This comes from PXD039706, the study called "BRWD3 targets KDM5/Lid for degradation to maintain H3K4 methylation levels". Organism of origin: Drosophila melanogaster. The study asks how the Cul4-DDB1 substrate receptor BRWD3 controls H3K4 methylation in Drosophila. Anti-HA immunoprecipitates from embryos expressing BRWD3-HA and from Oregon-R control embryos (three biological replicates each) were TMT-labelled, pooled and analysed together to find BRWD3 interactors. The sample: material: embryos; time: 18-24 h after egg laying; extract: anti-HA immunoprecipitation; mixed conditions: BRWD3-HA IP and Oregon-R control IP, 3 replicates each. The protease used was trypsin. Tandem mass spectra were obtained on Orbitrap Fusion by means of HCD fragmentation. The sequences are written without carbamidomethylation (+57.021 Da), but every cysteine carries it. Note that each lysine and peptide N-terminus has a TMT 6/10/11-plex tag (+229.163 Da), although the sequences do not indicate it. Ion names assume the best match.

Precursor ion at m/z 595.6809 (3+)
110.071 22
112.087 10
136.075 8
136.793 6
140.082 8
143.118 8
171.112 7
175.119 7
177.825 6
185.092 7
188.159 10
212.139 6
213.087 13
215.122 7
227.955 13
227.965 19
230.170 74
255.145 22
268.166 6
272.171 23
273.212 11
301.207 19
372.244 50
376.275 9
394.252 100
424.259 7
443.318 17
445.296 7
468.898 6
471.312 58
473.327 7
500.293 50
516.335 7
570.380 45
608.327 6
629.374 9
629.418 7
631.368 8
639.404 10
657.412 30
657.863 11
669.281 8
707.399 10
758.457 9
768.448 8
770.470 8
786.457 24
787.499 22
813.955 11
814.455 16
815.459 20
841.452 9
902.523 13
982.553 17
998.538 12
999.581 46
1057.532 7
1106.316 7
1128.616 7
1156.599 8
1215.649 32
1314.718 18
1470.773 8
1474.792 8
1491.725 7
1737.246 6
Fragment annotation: 175.119 is y1; 272.171 is y2; 787.499 is y5; 394.252 is y5 2+; 902.523 is y6; 999.581 is y7; 500.293 is y7 2+; 1128.616 is y8; 1215.649 is y9; 608.327 is y9 2+; 1314.718 is y10; 657.863 is y10 2+; 707.399 is y11 2+; 301.207 is b1; 372.244 is b2; 471.312 is b3; 570.380 is b4; 657.412 is b5; 786.457 is b6; 998.538 is b8; 1156.599 is b10; 255.145 is y2-NH3; 770.470 is y5-NH3; 982.553 is y7-NH3; 639.404 is b5-H2O; 768.448 is b6-H2O; 273.212 is a1; 443.318 is a3; 629.418 is a5; 758.457 is a6; 143.118 is AV-CO internal; 171.112 is AV internal; 185.092 is PD-CO internal; 213.087 is PD internal; 445.296 is SK internal; 516.335 is ASK internal; 112.087 is imm. R-NH3; 230.170 is whole tag
Candidates, best first:
1. AAVVSEPDASKPR (0.99)
Chemical formula: C72[13C]8H135N19[15N]2O24
Matched intensity: 76%
Bond coverage: 11 of 12
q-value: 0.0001
Organism: Drosophila melanogaster
Observed mass: 1784.021 Da
Order not fixed by the main ion series: A9-S10